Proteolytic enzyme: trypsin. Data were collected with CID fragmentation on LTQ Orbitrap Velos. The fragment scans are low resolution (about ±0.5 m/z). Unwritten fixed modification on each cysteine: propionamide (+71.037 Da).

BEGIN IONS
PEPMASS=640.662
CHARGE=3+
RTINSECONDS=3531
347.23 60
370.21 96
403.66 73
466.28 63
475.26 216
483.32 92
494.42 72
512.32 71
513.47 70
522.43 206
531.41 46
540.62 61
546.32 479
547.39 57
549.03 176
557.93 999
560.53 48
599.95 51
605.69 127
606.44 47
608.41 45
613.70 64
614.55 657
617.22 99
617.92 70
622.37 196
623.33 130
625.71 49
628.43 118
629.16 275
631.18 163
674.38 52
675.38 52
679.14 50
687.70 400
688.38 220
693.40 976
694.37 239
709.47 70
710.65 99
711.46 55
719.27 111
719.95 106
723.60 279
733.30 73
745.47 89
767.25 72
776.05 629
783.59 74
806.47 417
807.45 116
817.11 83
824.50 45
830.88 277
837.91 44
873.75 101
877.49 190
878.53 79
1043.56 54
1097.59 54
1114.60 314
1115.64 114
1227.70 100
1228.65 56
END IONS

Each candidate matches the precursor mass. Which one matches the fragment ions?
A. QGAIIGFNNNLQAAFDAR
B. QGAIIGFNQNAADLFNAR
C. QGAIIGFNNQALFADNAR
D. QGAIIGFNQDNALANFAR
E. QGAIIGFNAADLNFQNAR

The answer is C. How many b and y ions match? 8 for A, 13 for B, 18 for C, 8 for D and 8 for E.

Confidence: 99%
Peak labels:
y6^2: 347.23
b4: 370.21
b5-17: 466.28
y4: 475.26
b5: 483.32
y9-18^2: 494.42
a6: 512.32
b10^2 or b6-18: 522.43
y5: 546.32
y5 isotope: 547.39
b11-18^2: 549.03
b11^2: 557.93
y10^2: 560.53
y11-18^2: 608.41
b12^2: 614.55
y11^2: 617.22
b13^2: 687.70
y6: 693.40
y6 isotope: 694.37
y13^2: 719.27
b14^2: 723.60
y14^2: 776.05
y7: 806.47
y7 isotope: 807.45
b16^2: 837.91
b17^2: 873.75
y8: 877.49
y8 isotope: 878.53
b10: 1043.56
b11-17: 1097.59
b11: 1114.60
b11 isotope: 1115.64
b12: 1227.70
b12 isotope: 1228.65